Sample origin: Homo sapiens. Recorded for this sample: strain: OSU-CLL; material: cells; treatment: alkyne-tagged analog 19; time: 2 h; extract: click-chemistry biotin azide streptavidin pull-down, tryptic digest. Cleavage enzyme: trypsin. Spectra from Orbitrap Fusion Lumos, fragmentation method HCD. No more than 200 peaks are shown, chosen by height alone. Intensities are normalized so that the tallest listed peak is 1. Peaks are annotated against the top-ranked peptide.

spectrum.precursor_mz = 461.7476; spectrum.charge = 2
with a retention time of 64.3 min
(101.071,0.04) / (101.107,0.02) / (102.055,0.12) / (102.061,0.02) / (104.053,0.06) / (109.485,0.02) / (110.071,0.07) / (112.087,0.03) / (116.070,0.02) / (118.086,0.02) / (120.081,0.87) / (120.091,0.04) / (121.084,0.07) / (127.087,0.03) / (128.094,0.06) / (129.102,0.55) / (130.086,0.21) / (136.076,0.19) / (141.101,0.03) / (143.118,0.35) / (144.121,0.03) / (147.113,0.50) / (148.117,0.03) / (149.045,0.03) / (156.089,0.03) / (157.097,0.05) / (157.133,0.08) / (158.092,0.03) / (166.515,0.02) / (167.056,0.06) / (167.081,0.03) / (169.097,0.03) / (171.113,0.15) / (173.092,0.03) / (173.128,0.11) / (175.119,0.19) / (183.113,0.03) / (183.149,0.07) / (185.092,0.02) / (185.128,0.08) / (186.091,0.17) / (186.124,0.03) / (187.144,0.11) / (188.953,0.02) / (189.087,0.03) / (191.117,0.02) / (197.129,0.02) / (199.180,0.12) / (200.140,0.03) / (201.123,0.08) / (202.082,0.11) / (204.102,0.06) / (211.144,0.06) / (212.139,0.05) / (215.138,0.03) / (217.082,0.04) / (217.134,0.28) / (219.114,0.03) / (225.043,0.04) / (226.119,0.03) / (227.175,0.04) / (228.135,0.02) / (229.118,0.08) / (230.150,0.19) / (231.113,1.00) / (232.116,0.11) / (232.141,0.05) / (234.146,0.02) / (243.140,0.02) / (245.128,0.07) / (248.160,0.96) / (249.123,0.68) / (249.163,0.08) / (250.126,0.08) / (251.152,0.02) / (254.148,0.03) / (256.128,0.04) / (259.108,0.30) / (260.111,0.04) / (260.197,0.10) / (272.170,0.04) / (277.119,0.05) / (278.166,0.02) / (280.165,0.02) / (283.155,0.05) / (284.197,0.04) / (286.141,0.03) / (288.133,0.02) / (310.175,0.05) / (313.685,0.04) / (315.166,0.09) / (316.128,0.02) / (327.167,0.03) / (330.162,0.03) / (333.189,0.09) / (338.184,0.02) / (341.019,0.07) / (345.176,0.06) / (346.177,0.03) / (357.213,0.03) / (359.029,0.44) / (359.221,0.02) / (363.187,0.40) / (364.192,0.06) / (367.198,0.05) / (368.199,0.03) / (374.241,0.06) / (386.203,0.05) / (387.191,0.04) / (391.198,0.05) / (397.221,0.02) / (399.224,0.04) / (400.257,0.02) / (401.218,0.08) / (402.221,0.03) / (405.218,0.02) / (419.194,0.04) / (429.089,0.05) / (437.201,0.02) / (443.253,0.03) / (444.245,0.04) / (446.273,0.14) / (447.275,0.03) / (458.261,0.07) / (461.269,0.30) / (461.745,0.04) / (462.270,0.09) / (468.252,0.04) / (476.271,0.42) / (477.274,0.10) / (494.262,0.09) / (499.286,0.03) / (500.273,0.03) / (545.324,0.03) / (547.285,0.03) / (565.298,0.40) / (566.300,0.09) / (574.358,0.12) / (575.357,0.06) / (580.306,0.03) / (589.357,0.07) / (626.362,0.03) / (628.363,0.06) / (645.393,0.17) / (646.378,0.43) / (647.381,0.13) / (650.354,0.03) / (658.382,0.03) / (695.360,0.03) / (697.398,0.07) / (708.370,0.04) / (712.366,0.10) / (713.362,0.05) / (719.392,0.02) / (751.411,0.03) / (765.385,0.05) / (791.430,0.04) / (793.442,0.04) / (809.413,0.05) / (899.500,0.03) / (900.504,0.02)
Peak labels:
101.107 immonium K
102.055 a1
120.081 immonium F
121.084 immonium F isotope
129.102 y1-H2O
130.086 y1-NH3
143.118 int(GL-CO)
144.121 int(GL-CO) isotope
147.113 y1
148.117 y1 isotope
171.113 int(GL)
189.087 int(DT-CO)
199.180 int(LI-CO)
201.123 int(ID-CO)
217.082 int(DT)
227.175 int(LI)
229.118 int(ID)
230.150 y2-H2O
248.160 y2
249.123 a2
249.163 y2 isotope
250.126 a2 isotope
259.108 b2-H2O
260.111 b2-H2O isotope
277.119 b2
284.197 int(GLI)
316.128 b3-H2O
345.176 y3-H2O
346.177 y3-H2O isotope
363.187 y3
364.192 y3 isotope
399.224 int(GLID)
443.253 int(LIDT)
458.261 y4-H2O
461.745 p^2+
476.271 y4
477.274 y4 isotope
589.357 y5
628.363 y6-H2O
646.378 y6
647.381 y6 isotope
793.442 y7
Rank 1: EFGLIDTK 0.99
Mods: none
Chemical formula: C42H67N9O14
Monoisotopic mass: 921.4807 Da
Mass error: -0.1 ppm
Matched intensity: 49%
Bonds covered: 7 of 7
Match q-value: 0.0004
Protein: MOB kinase activator 3A (MOB3A, Q96BX8)
Protein positions: 196-203